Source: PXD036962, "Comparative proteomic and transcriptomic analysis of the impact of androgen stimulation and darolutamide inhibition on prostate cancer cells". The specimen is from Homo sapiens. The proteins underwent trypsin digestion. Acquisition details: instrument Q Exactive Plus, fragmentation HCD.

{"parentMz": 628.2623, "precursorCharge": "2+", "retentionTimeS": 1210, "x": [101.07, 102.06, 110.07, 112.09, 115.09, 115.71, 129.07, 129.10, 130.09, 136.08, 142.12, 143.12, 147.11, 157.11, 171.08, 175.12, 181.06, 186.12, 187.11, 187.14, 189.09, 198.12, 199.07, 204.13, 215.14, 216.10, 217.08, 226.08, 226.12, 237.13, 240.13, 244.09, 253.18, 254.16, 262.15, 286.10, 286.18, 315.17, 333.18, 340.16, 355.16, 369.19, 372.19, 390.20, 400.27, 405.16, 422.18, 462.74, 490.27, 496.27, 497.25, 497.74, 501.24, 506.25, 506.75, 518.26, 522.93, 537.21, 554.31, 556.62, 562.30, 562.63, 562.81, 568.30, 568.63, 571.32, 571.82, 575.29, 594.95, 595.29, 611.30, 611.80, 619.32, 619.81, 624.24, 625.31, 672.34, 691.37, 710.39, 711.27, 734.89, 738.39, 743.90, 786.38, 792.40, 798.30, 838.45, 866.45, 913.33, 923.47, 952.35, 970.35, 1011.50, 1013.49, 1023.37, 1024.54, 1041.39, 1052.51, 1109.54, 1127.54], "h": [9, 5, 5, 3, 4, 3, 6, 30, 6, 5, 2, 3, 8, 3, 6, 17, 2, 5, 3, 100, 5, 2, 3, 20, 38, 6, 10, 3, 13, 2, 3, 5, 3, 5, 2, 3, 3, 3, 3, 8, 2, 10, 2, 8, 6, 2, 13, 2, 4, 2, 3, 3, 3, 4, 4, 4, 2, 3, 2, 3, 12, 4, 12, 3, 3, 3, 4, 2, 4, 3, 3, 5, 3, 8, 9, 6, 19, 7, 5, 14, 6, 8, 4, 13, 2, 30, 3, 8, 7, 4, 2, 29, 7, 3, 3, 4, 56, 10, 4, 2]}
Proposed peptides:
* TLAGDSSSDC[Carbamidomethyl]SR: 99%
Mods: carbamidomethylation on C10; Theoretical neutral mass: 1254.5146 Da; Error: -3.7 ppm; Bond coverage: 10 of 11; Protein match: Lysine-specific demethylase 2A (KDM2A, Q9Y2K7); Protein positions: 420-431; Organism: Homo sapiens; Precursor neutral mass: 1254.510 Da; Stretches of unproven order: T1-L2
Explained peaks:
m/z 101.07: internal AG-CO
m/z 112.09: immonium R-NH3
m/z 129.07: internal AG
m/z 157.11: y1-H2O
m/z 175.12: y1
m/z 187.14: a2
m/z 215.14: b2
m/z 244.09: internal AGD
m/z 262.15: y2
m/z 286.18: b3
m/z 405.16: y3-NH3
m/z 422.18: y3
m/z 537.21: y4
m/z 624.24: y5
m/z 711.27: y6
m/z 798.30: y7
m/z 913.33: y8
m/z 970.35: y9
m/z 1023.37: y10-H2O
m/z 1041.39: y10
Apparently also in the isolation window: RPDQQLQGEGK [z=2] - y1 147.11, y2 204.13, b2 254.16, b3 369.19, y4 390.20, b4 497.25, b6 738.39, b7 866.45, b8 923.47, b9 1052.51, b10 1109.54